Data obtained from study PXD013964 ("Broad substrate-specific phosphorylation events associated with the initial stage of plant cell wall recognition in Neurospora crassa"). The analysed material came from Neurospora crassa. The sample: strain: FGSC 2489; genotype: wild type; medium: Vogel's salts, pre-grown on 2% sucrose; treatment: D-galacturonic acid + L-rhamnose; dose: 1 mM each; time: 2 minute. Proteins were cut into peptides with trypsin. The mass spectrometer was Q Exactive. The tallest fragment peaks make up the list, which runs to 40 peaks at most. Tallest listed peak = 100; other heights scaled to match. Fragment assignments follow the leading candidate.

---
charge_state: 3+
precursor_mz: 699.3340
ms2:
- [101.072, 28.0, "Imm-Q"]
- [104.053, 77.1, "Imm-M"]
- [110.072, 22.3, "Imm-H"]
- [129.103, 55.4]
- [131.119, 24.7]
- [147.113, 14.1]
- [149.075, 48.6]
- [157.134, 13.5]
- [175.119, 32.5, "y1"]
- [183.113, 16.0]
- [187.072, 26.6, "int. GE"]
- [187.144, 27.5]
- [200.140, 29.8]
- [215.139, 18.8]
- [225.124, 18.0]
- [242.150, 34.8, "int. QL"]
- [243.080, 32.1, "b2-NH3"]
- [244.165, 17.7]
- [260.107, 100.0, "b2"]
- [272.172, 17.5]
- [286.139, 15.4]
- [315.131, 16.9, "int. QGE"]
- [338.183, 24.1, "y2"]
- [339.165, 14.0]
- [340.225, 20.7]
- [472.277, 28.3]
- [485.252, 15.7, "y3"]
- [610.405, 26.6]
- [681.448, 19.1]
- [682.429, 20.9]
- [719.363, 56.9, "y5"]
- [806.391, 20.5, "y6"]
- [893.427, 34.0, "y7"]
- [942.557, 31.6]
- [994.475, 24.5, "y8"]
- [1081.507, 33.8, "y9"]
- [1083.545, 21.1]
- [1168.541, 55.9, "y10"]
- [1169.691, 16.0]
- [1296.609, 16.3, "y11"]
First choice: MQLQGELQSSTSSPHFYR (confidence 99%)
Calculated monoisotopic mass: 2094.9793 Da
Order not shown by the fragments: M1-Q2, L3-L7, P14-H15